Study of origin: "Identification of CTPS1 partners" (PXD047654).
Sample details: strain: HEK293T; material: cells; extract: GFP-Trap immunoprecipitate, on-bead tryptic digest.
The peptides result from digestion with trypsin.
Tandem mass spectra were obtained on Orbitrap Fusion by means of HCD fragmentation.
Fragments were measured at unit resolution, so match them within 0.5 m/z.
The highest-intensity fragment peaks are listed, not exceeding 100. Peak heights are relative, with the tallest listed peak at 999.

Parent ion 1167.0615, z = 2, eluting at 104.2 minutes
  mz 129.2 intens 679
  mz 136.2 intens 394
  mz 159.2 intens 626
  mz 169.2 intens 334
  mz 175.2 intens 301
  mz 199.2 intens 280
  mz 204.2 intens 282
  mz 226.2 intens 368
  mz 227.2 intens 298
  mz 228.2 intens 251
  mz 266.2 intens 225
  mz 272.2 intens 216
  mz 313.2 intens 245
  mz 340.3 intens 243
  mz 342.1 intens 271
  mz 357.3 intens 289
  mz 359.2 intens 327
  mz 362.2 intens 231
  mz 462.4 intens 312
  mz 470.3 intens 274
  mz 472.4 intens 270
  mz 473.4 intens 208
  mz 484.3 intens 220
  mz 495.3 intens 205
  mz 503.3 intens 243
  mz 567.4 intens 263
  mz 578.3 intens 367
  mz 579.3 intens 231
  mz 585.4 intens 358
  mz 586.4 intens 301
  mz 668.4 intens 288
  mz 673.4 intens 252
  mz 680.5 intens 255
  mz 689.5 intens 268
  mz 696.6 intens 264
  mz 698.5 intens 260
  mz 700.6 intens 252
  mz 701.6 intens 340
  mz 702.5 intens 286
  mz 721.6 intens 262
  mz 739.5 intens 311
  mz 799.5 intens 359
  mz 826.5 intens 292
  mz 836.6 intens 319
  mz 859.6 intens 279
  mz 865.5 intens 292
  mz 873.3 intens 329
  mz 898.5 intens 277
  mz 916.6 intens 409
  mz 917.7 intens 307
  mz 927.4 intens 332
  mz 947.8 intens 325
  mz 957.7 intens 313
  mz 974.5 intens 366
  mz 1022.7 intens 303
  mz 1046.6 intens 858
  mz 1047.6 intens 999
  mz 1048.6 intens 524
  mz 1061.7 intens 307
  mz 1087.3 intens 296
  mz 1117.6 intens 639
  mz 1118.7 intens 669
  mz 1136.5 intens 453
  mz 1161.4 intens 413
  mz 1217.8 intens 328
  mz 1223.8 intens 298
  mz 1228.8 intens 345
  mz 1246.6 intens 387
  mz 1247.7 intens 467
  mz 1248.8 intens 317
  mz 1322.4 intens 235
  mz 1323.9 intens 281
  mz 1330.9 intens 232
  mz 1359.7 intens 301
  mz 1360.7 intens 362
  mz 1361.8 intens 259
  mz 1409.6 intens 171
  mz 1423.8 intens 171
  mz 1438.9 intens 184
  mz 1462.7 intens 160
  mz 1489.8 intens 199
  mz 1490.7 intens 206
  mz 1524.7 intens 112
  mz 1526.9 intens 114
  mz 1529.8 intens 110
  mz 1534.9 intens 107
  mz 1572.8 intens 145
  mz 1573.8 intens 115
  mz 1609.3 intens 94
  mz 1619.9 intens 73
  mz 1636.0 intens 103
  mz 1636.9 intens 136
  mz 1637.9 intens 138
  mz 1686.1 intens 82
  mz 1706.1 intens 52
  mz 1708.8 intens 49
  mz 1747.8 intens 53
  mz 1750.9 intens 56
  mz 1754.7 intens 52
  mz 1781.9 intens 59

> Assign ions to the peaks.
- 362.2: y3 +SQK
- 578.3: y5 +SE
- 836.6: y7 +EE
- 1046.6: y9 +PL
- 1117.6: y10 +A
- 1246.6: y11 +E
- 1359.7: y12 +L
- 470.3: b4
- 585.4: b5 +D
- 698.5: b6 +I
- 974.5: b8 +M[Oxidation]E
- 129.2: y1-H2O
- 689.5: y6-H2O
- 567.4: b5-H2O
- 199.2: a2
- 680.5: b6-H2O or y12++
- 159.2: W immonium

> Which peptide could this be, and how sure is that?
LLWGDIM[Oxidation]ELEAPLEESESQK (confident, 99%)

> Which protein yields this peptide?
ATP-dependent RNA helicase DDX50 (DDX50, Q9BQ39), residues 5 to 24.

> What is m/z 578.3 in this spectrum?
The peak at m/z 578.3 is the ion y5, which here means the last 5 residues (SESQK), charge 1+.

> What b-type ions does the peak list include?
b4, b5, b6 and b8.